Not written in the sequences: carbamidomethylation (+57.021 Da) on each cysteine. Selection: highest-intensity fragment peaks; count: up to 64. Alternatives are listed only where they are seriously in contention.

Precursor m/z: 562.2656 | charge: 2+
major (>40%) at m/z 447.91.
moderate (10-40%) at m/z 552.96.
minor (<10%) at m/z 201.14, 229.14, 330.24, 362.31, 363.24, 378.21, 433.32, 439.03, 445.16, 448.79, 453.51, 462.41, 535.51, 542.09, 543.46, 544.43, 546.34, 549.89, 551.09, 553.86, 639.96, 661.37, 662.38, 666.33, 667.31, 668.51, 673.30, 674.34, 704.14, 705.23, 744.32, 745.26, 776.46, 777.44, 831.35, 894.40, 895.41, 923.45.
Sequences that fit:
- EAFDDLASQK [high]
Formula: C48H74N12O19 | Theoretical neutral mass: 1122.5193 Da | Explained intensity: 28%
Matched peaks:
362.31: y3
433.32: y4
546.34: y5
661.37: y6
776.46: y7
462.41: y8^2+
445.16: b4-18
673.30: b6-18
744.32: b7-18
552.96: prec-18^2+
363.24: y3 isotope
662.38: y6 isotope
674.34: b6-18 isotope
745.26: b7-18 isotope
777.44: y7 isotope

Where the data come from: Source species: Magallana gigas. The sample: material: gill mitochondria; extract: phosphoprotein-enriched mitochondrial proteins. Protease used: trypsin. Fragments were measured at unit resolution, so match them within 0.5 m/z.